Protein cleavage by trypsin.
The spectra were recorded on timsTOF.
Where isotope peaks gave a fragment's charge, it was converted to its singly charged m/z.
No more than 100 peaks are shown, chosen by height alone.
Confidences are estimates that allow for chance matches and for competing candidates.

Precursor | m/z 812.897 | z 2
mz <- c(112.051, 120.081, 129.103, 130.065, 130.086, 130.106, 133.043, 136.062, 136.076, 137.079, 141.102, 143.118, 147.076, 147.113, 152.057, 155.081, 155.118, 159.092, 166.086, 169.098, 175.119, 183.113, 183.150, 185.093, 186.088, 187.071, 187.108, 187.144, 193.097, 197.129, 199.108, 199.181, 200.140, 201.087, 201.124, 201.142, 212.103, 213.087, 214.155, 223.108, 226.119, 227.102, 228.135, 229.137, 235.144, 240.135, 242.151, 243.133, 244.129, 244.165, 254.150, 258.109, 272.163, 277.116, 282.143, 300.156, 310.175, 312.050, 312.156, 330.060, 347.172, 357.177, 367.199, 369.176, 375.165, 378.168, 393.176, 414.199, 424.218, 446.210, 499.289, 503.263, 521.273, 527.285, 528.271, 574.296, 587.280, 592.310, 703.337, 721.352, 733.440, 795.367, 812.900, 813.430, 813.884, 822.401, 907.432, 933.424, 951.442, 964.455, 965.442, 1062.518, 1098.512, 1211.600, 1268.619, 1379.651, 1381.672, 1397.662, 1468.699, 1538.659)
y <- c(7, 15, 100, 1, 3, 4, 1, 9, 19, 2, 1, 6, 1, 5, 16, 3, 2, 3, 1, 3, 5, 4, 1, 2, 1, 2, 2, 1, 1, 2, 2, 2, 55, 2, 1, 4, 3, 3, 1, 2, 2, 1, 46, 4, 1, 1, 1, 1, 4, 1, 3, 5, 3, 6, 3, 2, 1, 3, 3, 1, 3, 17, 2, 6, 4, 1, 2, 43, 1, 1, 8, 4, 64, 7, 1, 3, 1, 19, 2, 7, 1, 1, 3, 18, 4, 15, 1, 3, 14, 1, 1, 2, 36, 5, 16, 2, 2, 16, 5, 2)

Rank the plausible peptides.
(cam)-VAEGIFETEAPGGYK
Assignment confidence: 90%

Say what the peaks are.
y1 (147.113); y2 (310.175); y3 (367.199); y4 (424.218); y5 (521.273); y6 (592.310); y7 (721.352); y8 (822.401); y9 (951.442); y10 (1098.512); y11 (1211.600); y12 (1268.619); y13 (1397.662); y14 (1468.699); b2 (228.135); b3 (357.177); b4 (414.199); b5 (527.285); y1-NH3 (130.086); y7-H2O (703.337); y9-H2O (933.424); y13-H2O (1379.651); a1 (129.103); a2 (200.140); a5 (499.289); precursor 2+ (812.900); int. AP-CO (141.102); int. PG (155.081); int. AP (169.098); int. EG (187.071); int. AE (201.087); int. PGG (212.103); int. APG (226.119); int. AEG (258.109); int. EGI-H2O (282.143); int. EGI (300.156); int. PGGY (375.165); int. FET (378.168); F immonium (120.081); Y immonium (136.076); a1 isotope (130.106); Y immonium isotope (137.079); a2 isotope (201.142); b2 isotope (229.137)